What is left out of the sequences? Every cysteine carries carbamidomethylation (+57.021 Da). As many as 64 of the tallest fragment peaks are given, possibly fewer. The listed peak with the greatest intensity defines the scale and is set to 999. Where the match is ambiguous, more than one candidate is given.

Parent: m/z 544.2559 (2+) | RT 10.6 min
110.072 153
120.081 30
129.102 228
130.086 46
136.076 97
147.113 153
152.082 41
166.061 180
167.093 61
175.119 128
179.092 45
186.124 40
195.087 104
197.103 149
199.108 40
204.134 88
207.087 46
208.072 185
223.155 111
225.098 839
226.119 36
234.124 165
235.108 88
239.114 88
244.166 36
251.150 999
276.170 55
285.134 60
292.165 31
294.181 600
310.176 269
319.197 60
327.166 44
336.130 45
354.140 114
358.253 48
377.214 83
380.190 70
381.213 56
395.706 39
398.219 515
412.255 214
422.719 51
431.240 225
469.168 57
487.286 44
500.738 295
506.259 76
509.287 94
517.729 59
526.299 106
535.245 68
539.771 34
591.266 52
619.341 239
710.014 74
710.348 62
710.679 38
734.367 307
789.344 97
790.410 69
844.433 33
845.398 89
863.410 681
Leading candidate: SHEDIETTR
Probability: 99%
Runners-up: n/a
PTMs: none; Formula: C43H70N14O19; Calculated mass: 1086.4942 Da; Precursor error: +2.8 ppm; Bonds covered: 7 of 8; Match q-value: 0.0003; Organism: Phaffia rhodozyma; Order not fixed by the main ion series: none
Marked peaks: {"110.072": "immonium H", "175.119": "y1", "197.103": "a2", "207.087": "b2-H2O", "225.098": "b2", "310.176": "y5^2+", "336.130": "b3-H2O", "354.140": "b3", "377.214": "y3", "469.168": "b4", "500.738": "y8^2+", "506.259": "y4", "535.245": "p-H2O^2+", "619.341": "y5", "734.367": "y6", "845.398": "y7-H2O", "863.410": "y7"}

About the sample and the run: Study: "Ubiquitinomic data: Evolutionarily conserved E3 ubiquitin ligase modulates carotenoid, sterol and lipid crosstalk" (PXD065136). Origin (species): Phaffia rhodozyma. Sample conditions: strain: CBS 6938; material: cells; time: 12 h culture; extract: K-ε-GG ubiquitin remnant peptide enrichment. Peptides were generated by digestion with trypsin. The spectra come from Q Exactive HF-X, and fragmentation was by HCD.